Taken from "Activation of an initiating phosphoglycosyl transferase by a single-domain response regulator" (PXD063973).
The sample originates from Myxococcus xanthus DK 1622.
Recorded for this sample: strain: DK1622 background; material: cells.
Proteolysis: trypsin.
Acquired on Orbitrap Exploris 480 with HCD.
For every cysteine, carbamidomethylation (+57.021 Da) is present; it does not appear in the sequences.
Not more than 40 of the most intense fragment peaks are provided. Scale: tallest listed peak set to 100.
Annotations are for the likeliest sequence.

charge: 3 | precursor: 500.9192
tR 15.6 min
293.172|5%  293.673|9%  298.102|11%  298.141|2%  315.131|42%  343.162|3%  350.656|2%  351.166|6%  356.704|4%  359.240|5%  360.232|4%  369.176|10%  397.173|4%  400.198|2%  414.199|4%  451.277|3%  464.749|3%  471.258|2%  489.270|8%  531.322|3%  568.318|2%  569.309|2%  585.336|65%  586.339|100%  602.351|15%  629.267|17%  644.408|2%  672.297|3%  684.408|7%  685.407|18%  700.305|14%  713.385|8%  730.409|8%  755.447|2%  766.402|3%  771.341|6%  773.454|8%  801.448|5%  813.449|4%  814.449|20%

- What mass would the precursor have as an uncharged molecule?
  1499.736 Da, obtained as 3 × (m/z − 1.00728).

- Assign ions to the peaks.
  489.270 is y4, 602.351 is y5 +L, 730.409 is y6 +Q, 801.448 is y7 +A, 400.198 is b3 +VHY, 629.267 is b5 +ND, 700.305 is b6 +A, 350.656 is b6++, 771.341 is b7 +A, 471.258 is y4-H2O, 713.385 is y6-NH3, 356.704 is y6-H2O++, 343.162 is ENV internal

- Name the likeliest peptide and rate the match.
  - VHYNDAAQLENVK (99%)
Another precursor seems to contribute: ANEVPEAIR (2+, m/z 499.77): 315.131 is b3, 359.240 is y3, 414.199 is b4, 585.336 is y5, 684.408 is y6, 813.449 is y7